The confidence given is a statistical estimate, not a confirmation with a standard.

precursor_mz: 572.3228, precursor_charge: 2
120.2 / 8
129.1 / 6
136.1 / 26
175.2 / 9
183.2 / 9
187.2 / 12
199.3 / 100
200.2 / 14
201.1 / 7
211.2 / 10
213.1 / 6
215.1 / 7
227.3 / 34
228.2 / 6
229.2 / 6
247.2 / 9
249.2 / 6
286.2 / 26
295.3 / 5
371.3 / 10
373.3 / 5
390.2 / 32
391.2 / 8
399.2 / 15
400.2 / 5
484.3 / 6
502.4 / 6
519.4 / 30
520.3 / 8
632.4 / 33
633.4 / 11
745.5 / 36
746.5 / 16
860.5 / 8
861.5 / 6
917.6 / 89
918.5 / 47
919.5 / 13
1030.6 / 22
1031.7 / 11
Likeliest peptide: ILGDLIEGTGR, probability 99%
Mods: none
Calculated monoisotopic mass: 1142.6295 Da
Matched intensity: 75%
Cleavages seen: 8 of 10
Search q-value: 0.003
Species: Apis mellifera
Matched peaks:
120.2 / 8 n/a
129.1 / 6 n/a
136.1 / 26 n/a
175.2 / 9 y1
183.2 / 9 n/a
187.2 / 12 n/a
199.3 / 100 a2
200.2 / 14 n/a
201.1 / 7 n/a
211.2 / 10 n/a
213.1 / 6 n/a
215.1 / 7 y2-NH3
227.3 / 34 b2
228.2 / 6 n/a
229.2 / 6 n/a
247.2 / 9 n/a
249.2 / 6 n/a
286.2 / 26 n/a
295.3 / 5 n/a
371.3 / 10 a4
373.3 / 5 n/a
390.2 / 32 y4
391.2 / 8 y4 isotope
399.2 / 15 b4
400.2 / 5 b4 isotope
484.3 / 6 a5
502.4 / 6 y5-NH3
519.4 / 30 y5
520.3 / 8 y5 isotope
632.4 / 33 y6
633.4 / 11 y6 isotope
745.5 / 36 y7
746.5 / 16 y7 isotope
860.5 / 8 y8
861.5 / 6 n/a
917.6 / 89 y9
918.5 / 47 y9 isotope
919.5 / 13 n/a
1030.6 / 22 y10
1031.7 / 11 y10 isotope

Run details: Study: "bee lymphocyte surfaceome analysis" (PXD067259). Organism: Apis mellifera. Sample conditions: material: hemocytes; extract: cell-surface tryptic shaving peptides. Proteolysis: trypsin. Instrument used: Orbitrap Exploris 240. Fragmentation used: HCD. Low-resolution MS/MS; allow 0.5 m/z on fragment masses.